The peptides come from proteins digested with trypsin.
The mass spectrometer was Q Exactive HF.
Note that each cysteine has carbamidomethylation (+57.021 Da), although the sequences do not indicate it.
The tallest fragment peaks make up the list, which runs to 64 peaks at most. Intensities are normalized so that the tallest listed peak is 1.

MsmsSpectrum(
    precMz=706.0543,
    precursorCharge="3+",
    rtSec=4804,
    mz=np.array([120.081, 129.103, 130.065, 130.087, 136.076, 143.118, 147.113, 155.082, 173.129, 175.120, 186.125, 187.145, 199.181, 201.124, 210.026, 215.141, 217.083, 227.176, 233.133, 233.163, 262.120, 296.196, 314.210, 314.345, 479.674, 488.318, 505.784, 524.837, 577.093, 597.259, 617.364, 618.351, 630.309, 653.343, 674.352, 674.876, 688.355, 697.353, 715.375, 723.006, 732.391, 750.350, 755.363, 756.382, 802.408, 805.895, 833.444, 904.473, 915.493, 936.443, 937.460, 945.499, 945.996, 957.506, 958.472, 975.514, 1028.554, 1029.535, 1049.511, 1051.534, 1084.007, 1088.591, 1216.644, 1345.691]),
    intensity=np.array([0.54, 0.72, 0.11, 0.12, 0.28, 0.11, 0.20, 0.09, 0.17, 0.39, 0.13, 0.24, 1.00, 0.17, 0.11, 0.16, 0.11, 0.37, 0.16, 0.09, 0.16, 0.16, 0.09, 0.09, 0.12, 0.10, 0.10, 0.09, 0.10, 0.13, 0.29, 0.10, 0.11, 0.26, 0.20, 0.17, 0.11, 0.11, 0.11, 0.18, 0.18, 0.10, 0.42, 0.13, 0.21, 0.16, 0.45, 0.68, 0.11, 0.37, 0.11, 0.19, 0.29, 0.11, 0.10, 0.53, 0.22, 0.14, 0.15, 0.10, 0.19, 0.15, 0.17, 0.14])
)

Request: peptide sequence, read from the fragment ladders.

Charge 3+ and m/z 706.0543 put the neutral mass of the precursor at 2115.141 Da.

y ladder as read from the C-terminus, with water plus a proton (19.018) as the base:
y1 175.120: +156.102 = R
y 488.318: +313.198 = residues not identified by this step
y 617.364: +129.046 = E
y 732.391: +115.027 = D
y 833.444: +101.053 = T
y 904.473: +71.029 = A
y 975.514: +71.041 = A
y 1088.591: +113.077 = L/I
y 1216.644: +128.053 = Q
y 1345.691: +129.047 = E
Going from the last y ion to the whole peptide (MH+): 770.46 = residues not identified by this step

b-ion ladder, read starting at the N-terminus, from a single proton (1.007):
b2 227.176: +226.169 = a gap consistent with L/I + L/I
b3 314.210: +87.034 = S
b 1028.554: +714.344 = residues not identified by this step

Given the precursor mass, the b ion at 314.210 and the y ion at 1345.691 break bonds that are 457.25 apart: residues not identified by this step

Sequence with mass gaps: [gap 226.169]S[gap 457.25]EQLAATDE[gap 313.198]R. Each L may be isoleucine.

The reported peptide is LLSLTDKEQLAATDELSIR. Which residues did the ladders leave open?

226.169: LL, 226.168 by calculation
457.25: LTDK, 457.254 by calculation
313.198: LSI, 313.200 by calculation
The peptide's calculated mass is 2115.142 Da.

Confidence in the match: confident
Fragment ions: 173.129 internal-LS-CO, 175.120 y1, 187.145 internal-LT-CO, 199.181 a2, 201.124 internal-LS, 215.141 internal-LT, 217.083 internal-TD, 227.176 b2, 296.196 b3-H2O, 314.210 b3, 488.318 y4, 505.784 b9-H2O++, 617.364 y5, 715.375 y6-NH3, 732.391 y6, 833.444 y7, 904.473 y8, 945.499 y17++, 945.996 y17++ M+1, 957.506 y9-H2O, 958.472 y9-NH3, 975.514 y9, 1028.554 b9, 1088.591 y10, 1216.644 y11, 1345.691 y12